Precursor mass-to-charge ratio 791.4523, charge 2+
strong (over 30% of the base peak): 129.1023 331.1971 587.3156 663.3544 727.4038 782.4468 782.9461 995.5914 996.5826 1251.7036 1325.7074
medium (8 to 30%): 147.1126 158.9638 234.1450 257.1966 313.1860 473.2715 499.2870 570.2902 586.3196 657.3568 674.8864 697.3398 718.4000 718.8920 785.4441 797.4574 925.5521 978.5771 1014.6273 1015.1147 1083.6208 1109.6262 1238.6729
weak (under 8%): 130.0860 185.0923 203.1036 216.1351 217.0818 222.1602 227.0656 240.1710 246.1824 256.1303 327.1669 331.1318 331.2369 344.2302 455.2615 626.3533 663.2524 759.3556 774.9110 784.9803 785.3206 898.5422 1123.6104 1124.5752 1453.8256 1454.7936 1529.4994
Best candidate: KKSENPIKASPAPSK
Confidence: 99%
PTMs: none
Formula: C69H120N20O22
Calculated monoisotopic mass: 1580.8886 Da
Error: +0.9 ppm
Explained intensity: 89%
Bond coverage: 13 of 14
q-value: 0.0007
Residues whose order the peaks leave open: P11-A12
Marked peaks:
129.1023: y1-18
130.0860: y1-17
147.1126: y1
185.0923: internal-SP
216.1351: y2-18
217.0818: internal-SE
234.1450: y2
240.1710: b2-17
256.1303: internal-ASP
257.1966: b2
313.1860: y3-18
327.1669: internal-ASPA
331.1971: y3
344.2302: b3
455.2615: b4-18
473.2715: b4
499.2870: y5
570.2902: b5-17
586.3196: y6
587.3156: b5
626.3533: b12^2
657.3568: y7
663.3544: y13^2
674.8864: b13^2
718.4000: b14^2
718.8920: y14-17^2
727.4038: y14^2
782.4468: precursor-18^2
782.9461: precursor-17^2
785.4441: y8
797.4574: b7
898.5422: y9
925.5521: b8
978.5771: b9-18
995.5914: y10
996.5826: b9
1083.6208: b10
1109.6262: y11
1238.6729: y12
1251.7036: b12
1325.7074: y13

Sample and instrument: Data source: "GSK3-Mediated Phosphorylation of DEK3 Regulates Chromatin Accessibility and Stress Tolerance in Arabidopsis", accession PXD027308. The sample analysed here came from Arabidopsis thaliana. Sample details: material: seedling nuclei; time: 10 days old; genotype: DEK3-GFP wild type; treatment: GFP immunoprecipitation; extract: anti-GFP pull-down of cross-linked nuclear extract. Protein cleavage by trypsin. Fragment spectra were generated by HCD and measured on Q Exactive.